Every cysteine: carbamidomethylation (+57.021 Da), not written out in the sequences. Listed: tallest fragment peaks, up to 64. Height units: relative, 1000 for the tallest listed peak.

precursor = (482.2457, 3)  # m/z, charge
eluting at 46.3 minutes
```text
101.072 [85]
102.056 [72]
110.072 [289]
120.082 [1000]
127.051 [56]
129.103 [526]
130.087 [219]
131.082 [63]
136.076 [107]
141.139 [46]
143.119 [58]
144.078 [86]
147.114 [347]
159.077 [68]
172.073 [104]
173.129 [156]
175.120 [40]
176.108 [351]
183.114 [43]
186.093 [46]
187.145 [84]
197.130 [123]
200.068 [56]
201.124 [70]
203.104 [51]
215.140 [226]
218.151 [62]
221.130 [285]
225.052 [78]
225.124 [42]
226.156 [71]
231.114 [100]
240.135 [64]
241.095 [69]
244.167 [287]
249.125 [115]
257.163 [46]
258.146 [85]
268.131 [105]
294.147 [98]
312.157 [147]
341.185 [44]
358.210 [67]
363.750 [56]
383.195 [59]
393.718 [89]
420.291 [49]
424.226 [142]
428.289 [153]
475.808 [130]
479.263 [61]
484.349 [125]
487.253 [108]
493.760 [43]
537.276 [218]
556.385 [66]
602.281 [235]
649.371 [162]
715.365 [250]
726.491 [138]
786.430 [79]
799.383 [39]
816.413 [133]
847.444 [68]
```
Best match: NGSISAEHGLGFQK (almost certain)
Calculated mass: 1443.7106 Da
Mass error: +3.2 ppm
Bond coverage: 7 of 13
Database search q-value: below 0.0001
Taxon: Candida albicans
Observed mass: 1443.715 Da
Order taken from the database: N1-G2, S3-I4, A6-E7, G9-L10, G11-Q13
Ions assigned:
| m/z | ion |
|---|---|
| 147.114 | y(1) |
| 479.263 | y(4) |
| 240.135 | y(4)++ |
| 649.371 | y(6) |
| 786.430 | y(7) |
| 393.718 | y(7)++ |
| 493.760 | y(9)++ |
| 537.276 | y(10)++ |
| 172.073 | b(2) |
| 129.103 | y(1)-H2O |
| 130.087 | y(1)-NH3 |
| 257.163 | y(2)-H2O |
| 258.146 | y(2)-NH3 |
| 241.095 | b(3)-H2O |
| 144.078 | a(2) |
| 101.072 | immonium Q |
| 102.056 | immonium E |
| 110.072 | immonium H |
| 120.082 | immonium F |

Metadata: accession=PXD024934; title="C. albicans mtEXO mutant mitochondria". Species sampled: Candida albicans. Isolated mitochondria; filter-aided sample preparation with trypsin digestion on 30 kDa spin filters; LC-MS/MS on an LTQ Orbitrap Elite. Recorded for this sample: material: isolated mitochondria; extract: FASP trypsin digest. Digestion enzyme: trypsin. MS instrument: LTQ Orbitrap Elite | fragmentation: HCD.